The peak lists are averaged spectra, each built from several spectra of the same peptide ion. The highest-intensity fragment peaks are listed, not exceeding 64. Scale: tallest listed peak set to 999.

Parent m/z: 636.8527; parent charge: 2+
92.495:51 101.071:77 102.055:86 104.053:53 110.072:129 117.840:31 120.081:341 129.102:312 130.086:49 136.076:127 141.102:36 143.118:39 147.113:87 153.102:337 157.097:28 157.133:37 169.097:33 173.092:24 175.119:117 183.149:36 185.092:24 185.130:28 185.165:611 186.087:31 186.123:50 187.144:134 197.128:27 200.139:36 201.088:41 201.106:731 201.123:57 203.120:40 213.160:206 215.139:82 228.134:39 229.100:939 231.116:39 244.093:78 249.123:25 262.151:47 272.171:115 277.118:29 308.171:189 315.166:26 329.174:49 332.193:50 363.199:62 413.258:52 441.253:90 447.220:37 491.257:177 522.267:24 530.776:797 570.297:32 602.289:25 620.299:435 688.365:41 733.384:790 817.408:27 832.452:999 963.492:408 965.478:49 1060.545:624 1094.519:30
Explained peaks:
imm(Q) 101.07
imm(E) 102.06
imm(M) 104.05
y1 175.12
a2 185.17
int VP 197.13
int PM-CO 201.11
int MV-CO 203.12
b2 213.16
int PM 229.10
int MV 231.12
y2 262.15
y3 363.20
a4 413.26
b4 441.25
y4 491.26
y9-NH3++ 522.27
y9++ 530.78
int PMVIE 570.30
y5-H2O 602.29
y5 620.30
y6 733.38
y7 832.45
y8 963.49
y9 1060.55
Possible peptides: {"LVPMVIEQTSR": 0.99}
Mods: none | Chemical formula: C55H97N15O17S | Monoisotopic mass: 1271.6908 Da | Species: Escherichia coli | Order taken from the database: L1-V2

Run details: The sample was prepared from Escherichia coli. Note that fragmentation was by HCD.